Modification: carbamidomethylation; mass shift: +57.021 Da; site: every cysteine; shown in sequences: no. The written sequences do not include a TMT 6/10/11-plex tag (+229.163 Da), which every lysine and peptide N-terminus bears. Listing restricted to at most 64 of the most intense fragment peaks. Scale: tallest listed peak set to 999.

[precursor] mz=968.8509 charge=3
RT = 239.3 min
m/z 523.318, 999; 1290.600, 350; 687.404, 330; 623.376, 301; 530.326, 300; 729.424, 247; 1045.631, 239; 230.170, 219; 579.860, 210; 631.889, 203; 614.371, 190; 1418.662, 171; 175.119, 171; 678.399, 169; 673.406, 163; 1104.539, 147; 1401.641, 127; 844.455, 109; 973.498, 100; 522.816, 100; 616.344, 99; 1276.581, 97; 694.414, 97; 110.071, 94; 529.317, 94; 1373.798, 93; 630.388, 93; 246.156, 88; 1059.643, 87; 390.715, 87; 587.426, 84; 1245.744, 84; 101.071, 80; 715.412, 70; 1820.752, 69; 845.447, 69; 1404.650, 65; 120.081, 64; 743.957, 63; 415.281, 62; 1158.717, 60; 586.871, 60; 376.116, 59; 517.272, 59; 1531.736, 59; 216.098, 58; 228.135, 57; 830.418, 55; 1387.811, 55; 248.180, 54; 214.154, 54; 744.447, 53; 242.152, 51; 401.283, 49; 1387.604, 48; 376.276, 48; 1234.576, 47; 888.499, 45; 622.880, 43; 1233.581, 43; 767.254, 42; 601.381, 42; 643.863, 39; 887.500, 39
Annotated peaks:
m/z 175.119: y1
m/z 246.156: y2
m/z 517.272: y4
m/z 616.344: y5
m/z 729.424: y6
m/z 844.455: y7
m/z 973.498: y8
m/z 1104.539: y9
m/z 1233.581: y10
m/z 1290.600: y11
m/z 1418.662: y12
m/z 1531.736: y13
m/z 587.426: b1
m/z 415.281: b3^2
m/z 1045.631: b5
m/z 523.318: b5^2
m/z 1158.717: b6
m/z 579.860: b6^2
m/z 1245.744: b7
m/z 623.376: b7^2
m/z 1373.798: b8
m/z 687.404: b8^2
m/z 743.957: b9^2
m/z 1401.641: y12-17
m/z 614.371: b7-18^2
m/z 678.399: b8-18^2
m/z 214.154: int QI-28
m/z 216.098: int SQ
m/z 228.135: int VQ
m/z 242.152: int QI
m/z 376.116: int MED
m/z 101.071: imm. Q
m/z 230.170: intact tag
m/z 744.447: b9^2 M+1
m/z 845.447: y7 M+1
m/z 1234.576: y10 M+1
Putative peptide: KLETDISQIQGEMEDIVQE[+14.0157]AR, very likely
Mods: methylation on E19
Monoisotopic mass: 2903.5316 Da
Share of listed intensity explained: 70%
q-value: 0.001
Order not shown by the fragments: L2-E3, T4-D5, Q18-E19

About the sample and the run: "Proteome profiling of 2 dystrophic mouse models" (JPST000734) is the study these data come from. The sample is from Mus musculus. Experimental condition: strain: C57BL/6 background; material: tibialis anterior muscle; health: mixed: healthy and Duchenne muscular dystrophy models; time: 16 weeks of age; multiplexed genotypes: wild type, mdx, mdx52 (3 mice each). The sample was digested using trypsin. Instrument used: Q Exactive. Fragmentation used: HCD.